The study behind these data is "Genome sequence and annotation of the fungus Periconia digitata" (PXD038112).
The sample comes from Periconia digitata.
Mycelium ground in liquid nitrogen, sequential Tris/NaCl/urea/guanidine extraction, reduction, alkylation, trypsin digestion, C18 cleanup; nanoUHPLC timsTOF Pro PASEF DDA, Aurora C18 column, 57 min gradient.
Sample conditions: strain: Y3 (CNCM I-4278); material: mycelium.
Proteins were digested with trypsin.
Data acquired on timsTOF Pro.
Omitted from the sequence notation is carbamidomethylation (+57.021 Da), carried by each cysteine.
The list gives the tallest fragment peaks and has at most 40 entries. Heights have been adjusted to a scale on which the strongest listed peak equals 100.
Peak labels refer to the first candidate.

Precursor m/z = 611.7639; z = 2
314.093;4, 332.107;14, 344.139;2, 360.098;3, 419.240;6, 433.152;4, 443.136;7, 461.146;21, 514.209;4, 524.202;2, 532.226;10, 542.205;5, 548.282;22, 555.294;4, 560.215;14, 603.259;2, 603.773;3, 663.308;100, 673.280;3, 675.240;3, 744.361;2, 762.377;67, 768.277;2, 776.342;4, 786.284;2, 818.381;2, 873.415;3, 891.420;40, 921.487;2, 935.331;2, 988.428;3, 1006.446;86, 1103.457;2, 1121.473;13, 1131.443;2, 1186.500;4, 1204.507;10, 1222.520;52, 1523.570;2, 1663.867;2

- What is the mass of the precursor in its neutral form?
  The neutral mass is 1221.513 Da, from (m/z − 1.00728) × 2.

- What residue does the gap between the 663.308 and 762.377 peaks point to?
  Spacing 99.069 -> valine (V), residue mass 99.068.

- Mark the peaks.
  y(3) +MIR = 419.240, y(4) +E = 548.282, y(5) +D = 663.308, y(6) +V = 762.377, y(7) +E = 891.420, y(8) +D = 1006.446, y(9) +D = 1121.473, b(3) +TDD = 332.107, b(4) +E = 461.146, b(5) +V = 560.215, b(6) +D = 675.240, b(8) +EM = 935.331, y(6)-H2O = 744.361, y(7)-H2O = 873.415, y(8)-H2O = 988.428, y(9)-H2O = 1103.457, b(3)-H2O = 314.093, b(4)-H2O = 443.136, b(5)-H2O = 542.205, a(4) = 433.152, p = 1222.520

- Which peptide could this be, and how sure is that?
    TDDEVDEMIR - confident, 99%

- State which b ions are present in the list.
  b3, b4, b5, b6 and b8.

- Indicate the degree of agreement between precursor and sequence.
  Calculated m/z 611.7664 implies an error of -4.2 ppm.

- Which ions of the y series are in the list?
  y3, y4, y5, y6, y7, y8 and y9.

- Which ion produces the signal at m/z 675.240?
  The peak at m/z 675.240 is assigned to b(6), which represents the first 6 residues (TDDEVD), charge 1+.